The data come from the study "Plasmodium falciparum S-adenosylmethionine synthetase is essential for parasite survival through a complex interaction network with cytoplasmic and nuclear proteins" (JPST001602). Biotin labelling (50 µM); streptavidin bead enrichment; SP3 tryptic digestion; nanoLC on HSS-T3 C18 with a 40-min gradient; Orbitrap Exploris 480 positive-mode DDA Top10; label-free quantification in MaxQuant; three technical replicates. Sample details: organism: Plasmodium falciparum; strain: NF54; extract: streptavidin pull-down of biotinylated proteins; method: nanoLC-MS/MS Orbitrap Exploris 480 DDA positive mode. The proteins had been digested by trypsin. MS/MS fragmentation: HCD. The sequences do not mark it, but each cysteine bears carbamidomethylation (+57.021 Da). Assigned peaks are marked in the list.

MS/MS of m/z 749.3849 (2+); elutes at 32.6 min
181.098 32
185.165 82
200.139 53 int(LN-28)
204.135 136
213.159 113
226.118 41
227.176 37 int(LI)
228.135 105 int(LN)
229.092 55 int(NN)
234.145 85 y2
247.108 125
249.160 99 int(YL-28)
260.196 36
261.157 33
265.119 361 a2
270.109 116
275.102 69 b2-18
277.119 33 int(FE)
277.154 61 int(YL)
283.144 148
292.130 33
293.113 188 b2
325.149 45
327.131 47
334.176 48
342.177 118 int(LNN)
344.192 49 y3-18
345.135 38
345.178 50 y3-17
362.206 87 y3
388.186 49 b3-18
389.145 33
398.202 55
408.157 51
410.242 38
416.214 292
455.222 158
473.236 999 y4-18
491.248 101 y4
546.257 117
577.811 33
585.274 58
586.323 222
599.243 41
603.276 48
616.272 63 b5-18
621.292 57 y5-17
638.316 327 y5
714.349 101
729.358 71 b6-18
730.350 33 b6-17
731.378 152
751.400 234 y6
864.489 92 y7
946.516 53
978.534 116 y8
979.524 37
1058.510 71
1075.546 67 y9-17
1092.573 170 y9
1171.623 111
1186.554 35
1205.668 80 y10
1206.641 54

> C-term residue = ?
Lysine, i.e. K.

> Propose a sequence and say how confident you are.
1) EYLNNLIFEQSK - 99%

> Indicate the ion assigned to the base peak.
m/z 473.236 is identified as y4-18, representing the last 4 residues (EQSK), charge 1+ after loss of water.

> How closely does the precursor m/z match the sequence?
That is an error of +2.8 ppm, since the calculated m/z is 749.3828.